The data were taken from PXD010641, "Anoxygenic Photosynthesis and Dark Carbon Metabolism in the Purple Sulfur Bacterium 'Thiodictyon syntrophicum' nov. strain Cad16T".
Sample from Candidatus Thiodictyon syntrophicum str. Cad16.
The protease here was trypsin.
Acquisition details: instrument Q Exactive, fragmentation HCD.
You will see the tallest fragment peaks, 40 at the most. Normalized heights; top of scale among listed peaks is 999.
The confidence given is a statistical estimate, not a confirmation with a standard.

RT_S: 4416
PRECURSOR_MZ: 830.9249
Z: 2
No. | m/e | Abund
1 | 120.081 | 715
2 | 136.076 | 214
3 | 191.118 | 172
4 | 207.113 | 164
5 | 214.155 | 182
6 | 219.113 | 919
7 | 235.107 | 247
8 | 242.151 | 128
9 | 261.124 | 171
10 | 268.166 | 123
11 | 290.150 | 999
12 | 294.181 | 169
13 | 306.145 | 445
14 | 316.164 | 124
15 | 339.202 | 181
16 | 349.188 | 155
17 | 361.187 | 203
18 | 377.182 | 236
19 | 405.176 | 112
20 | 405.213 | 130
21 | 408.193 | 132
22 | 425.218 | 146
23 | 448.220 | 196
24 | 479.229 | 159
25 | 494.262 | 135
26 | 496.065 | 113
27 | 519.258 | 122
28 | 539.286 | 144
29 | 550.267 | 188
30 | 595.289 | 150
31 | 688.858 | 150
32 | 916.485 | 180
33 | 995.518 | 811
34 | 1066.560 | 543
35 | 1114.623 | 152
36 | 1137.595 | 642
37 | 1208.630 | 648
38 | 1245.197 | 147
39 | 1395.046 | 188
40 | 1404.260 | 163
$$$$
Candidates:
  FAAYAAAYPVAAAEFK (confidence 99%)
Modified residues: none
Formula: C81H113N17O21
Matched intensity: 74%
Protein's organism: Candidatus Thiodictyon
Peak identities:
mz,ion
294.181,y_2 +FK
494.262,y_4 +AE
995.518,y_9
1066.560,y_10 +A
1137.595,y_11 +A
1208.630,y_12 +A
219.113,b_2 +FA
290.150,b_3 +A
595.289,b_6 +YAA
405.213,y_3-18
191.118,a_2
207.113,int. AY-28
235.107,int. AY
242.151,int. VAA
261.124,int. YP
268.166,int. PVA
306.145,int. AAY
339.202,int. PVAA
377.182,int. AAYA
539.286,int. PVAAAE
120.081,F immonium
136.076,Y immonium